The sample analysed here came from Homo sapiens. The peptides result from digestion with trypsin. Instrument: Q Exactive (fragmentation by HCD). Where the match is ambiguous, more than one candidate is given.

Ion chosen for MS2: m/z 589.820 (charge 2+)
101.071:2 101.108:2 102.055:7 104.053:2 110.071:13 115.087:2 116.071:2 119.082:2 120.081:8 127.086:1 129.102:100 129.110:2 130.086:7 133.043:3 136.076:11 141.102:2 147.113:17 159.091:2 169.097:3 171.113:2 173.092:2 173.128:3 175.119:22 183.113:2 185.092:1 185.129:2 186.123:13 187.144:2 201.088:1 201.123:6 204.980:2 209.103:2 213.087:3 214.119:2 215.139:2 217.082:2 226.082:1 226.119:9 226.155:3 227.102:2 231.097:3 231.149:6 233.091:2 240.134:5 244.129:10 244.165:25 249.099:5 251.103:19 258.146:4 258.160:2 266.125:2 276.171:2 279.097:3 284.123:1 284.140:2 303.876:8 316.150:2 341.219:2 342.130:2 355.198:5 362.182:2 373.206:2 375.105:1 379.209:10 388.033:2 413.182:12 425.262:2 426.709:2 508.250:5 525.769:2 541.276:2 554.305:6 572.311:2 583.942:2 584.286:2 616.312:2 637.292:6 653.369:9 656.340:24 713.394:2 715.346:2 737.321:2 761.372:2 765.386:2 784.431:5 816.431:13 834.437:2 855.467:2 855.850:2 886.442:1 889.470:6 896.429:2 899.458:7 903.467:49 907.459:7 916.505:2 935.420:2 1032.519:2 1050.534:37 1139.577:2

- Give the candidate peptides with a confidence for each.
  KFSYVELHR 0.99

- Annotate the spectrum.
  175.119 (y1), 425.262 (y3), 554.305 (y4), 653.369 (y5), 816.431 (y6), 903.467 (y7), 1050.534 (y8), 525.769 (y8²⁺), 276.171 (b2), 886.442 (y7-NH3), 1032.519 (y8-H2O), 258.160 (b2-H2O), 508.250 (b4-H2O), 101.108 (a1), 102.055 (imm(E)), 110.071 (imm(H)), 120.081 (imm(F)), 136.076 (imm(Y))